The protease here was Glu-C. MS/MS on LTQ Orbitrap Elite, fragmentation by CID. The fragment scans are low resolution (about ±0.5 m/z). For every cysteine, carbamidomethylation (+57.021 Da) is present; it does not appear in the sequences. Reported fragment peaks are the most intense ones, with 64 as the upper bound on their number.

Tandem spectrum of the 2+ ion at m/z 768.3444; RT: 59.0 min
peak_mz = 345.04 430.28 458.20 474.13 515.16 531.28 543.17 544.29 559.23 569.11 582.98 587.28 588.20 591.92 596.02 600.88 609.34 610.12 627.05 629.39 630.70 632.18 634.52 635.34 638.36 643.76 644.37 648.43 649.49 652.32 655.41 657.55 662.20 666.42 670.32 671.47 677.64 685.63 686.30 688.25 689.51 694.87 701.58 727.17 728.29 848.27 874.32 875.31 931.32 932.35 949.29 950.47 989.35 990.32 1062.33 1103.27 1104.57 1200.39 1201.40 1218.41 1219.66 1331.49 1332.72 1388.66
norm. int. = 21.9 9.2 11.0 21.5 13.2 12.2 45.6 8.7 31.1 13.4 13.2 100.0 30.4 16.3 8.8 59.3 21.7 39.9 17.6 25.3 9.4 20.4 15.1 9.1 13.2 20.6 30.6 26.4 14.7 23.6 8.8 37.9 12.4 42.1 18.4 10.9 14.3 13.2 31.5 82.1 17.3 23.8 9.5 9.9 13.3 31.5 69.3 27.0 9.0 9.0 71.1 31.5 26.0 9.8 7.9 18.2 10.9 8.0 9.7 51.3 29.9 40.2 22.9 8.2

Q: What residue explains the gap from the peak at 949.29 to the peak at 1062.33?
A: For a gap of 113.04, the match is leucine or isoleucine (L/I), with residue mass 113.08.

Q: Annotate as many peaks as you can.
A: y(6) at 662.20, y(8) at 848.27, y(9) at 949.29, y(10) at 1062.33, b(4) at 474.13, b(5) at 587.28, b(6) at 688.25, b(8) at 874.32, b(9) at 989.35, b(10) at 1103.27, b(11) at 1218.41, b(12) at 1331.49, b(12)++ at 666.42, b(13) at 1388.66, b(13)++ at 694.87, y(9)-H2O at 931.32, b(5)-H2O at 569.11, b(6)-H2O at 670.32, b(7)-NH3 at 728.29, b(11)-H2O at 1200.39, b(11)-NH3 at 1201.40, a(3) at 345.04, a(5) at 559.23, b(5) iso1 at 588.20, b(8) iso1 at 875.31, y(9) iso1 at 950.47, b(9) iso1 at 990.32

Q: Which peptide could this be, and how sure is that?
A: SRETITGEDNDLGE, 99%

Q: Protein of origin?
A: Dolichyl-diphosphooligosaccharide--protein glycosyltransferase subunit 1 (ost1, Q10176), residues 188 to 201.

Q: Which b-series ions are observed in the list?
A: b4, b5, b6, b8, b9, b10, b11, b12 and b13.

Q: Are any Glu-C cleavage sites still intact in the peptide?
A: missed=2; after E3 and E8.

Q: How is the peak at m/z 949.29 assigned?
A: The peak at m/z 949.29 is the ion y(9), which here means the last 9 residues (TGEDNDLGE), charge 1+.